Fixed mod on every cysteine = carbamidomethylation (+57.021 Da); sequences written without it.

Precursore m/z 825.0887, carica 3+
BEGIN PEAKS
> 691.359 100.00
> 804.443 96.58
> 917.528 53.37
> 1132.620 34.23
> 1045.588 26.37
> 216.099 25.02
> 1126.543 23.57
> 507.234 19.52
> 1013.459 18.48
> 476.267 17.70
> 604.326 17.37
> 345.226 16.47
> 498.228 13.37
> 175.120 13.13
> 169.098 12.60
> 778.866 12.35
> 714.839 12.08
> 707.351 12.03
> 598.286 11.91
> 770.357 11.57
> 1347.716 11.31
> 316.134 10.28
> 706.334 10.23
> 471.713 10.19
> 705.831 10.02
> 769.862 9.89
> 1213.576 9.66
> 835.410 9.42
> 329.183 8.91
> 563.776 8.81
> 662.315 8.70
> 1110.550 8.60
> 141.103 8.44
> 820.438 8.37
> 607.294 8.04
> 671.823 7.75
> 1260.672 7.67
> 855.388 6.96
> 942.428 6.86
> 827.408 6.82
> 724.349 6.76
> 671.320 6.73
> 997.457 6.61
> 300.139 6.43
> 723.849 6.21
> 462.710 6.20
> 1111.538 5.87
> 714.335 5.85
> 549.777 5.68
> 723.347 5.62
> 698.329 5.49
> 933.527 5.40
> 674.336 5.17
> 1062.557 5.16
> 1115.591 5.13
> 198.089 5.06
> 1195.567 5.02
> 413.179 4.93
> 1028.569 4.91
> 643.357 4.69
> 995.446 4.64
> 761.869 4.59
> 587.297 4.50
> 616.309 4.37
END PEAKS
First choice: PAM(ox)LASHMSALSQSQLISQMGIR
Est. probability: 98%
Next best: none found
Elemental formula: C103H177N31O33S3
Calculated mass: 2472.2287 Da
Error: +6.3 ppm
Source protein: TOX high mobility group box family member 2 (TOX2, Q96NM4)
Location: 170-192
Measured neutral mass: 2472.244 Da
Order not fixed by the main ion series: P1-A2, L4-H7, G21-I22
Identified fragments:
141.10 a2
169.10 b2
175.12 y1
198.09 int. SQ-18
216.10 int. SQ
316.13 b3
329.18 int. LSQ
345.23 y3
462.71 b9-18(2+)
471.71 b9(2+)
476.27 y4
498.23 b10-18(2+)
507.23 b10(2+)
563.78 b11(2+)
598.29 b12-18(2+)
604.33 y5
607.29 b12(2+)
662.32 b13-18(2+)
671.32 b13(2+)
671.82 b13(2+)+i
674.34 y6-17
691.36 y6
705.83 b14-18(2+)
706.33 b7-18
714.84 b14(2+)
724.35 b7
769.86 b15-18(2+)
770.36 b15-17(2+)
778.87 b15(2+)
804.44 y7
835.41 b16(2+)
855.39 b8
917.53 y8
942.43 b9
995.45 b10-18
1013.46 b10
1028.57 y9-17
1045.59 y9
1115.59 y10-17
1126.54 b11
1132.62 y10
1195.57 b12-18
1213.58 b12
1260.67 y11
1347.72 y12

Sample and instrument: The sample under study is from Homo sapiens. The peptides come from proteins digested with trypsin. These are HCD spectra.